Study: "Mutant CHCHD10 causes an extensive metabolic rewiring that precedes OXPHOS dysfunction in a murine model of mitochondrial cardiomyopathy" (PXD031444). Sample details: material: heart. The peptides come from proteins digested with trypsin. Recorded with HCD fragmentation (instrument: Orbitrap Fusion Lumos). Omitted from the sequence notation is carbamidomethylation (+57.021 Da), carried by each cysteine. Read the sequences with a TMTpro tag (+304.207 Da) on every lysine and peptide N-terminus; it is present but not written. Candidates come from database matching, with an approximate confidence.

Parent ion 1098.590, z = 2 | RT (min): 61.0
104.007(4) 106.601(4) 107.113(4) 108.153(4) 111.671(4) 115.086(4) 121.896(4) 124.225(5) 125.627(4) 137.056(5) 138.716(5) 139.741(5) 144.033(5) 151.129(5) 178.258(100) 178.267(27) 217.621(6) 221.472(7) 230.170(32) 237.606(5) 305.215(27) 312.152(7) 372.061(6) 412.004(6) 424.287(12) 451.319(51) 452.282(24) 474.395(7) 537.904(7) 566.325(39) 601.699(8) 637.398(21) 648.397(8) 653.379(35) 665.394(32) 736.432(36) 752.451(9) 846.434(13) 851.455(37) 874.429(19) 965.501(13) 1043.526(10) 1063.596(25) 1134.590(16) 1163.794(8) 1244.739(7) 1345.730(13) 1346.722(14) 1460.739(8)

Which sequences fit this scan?
FNVAN[Deamidated]GGPAPDVVSDK
How sure: 0.99

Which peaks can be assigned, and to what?
451.319: y1 | 566.325: b2 | 851.455: b5 | 736.432: b4 | 653.379: y3 | 665.394: b3 | 305.215: intact tag | 1063.596: y7 | 452.282: b1 | 637.398: a3 | 965.501: b7 | 1345.730: y11 | 424.287: a1 | 752.451: y4 | 312.152: int(PDV)